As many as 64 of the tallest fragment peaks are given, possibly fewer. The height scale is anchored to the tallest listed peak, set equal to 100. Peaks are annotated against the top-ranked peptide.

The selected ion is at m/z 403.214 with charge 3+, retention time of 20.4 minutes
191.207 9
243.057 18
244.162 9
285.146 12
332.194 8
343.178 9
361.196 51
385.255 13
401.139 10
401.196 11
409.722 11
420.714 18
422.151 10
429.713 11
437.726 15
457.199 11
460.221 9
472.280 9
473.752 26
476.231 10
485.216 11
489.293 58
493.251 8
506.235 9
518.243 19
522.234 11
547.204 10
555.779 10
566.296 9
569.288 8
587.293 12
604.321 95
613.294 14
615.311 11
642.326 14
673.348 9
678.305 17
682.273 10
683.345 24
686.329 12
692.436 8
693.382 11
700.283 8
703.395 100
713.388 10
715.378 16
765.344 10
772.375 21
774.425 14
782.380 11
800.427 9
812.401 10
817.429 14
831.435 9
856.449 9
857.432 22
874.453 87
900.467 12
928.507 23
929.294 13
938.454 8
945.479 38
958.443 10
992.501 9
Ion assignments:
y2	361.20
y7²⁺	437.73
y3	489.29
b6-NH3	587.29
b6	604.32
y5	703.40
y6	817.43
y7-H2O	856.45
y7-NH3	857.43
y7	874.45
y8	945.48
Best candidate: VYAGNVDKWR
Confidence in the match: very strong, 99%
Mods: none
Elemental formula: C55H82N16O15
Theoretical neutral mass: 1206.6146 Da
Intensity explained: 44%
Protein: RagB/SusD domain protein (Fjoh_2044, A5FI96)
Taxon: Flavobacterium johnsoniae
Measured neutral mass: 1206.620 Da
Stretches of unproven order: V1-Y2, W9-R10

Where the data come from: The sample derives from Flavobacterium johnsoniae. Enzyme used for proteolysis: trypsin. MS/MS acquired on timsTOF Pro.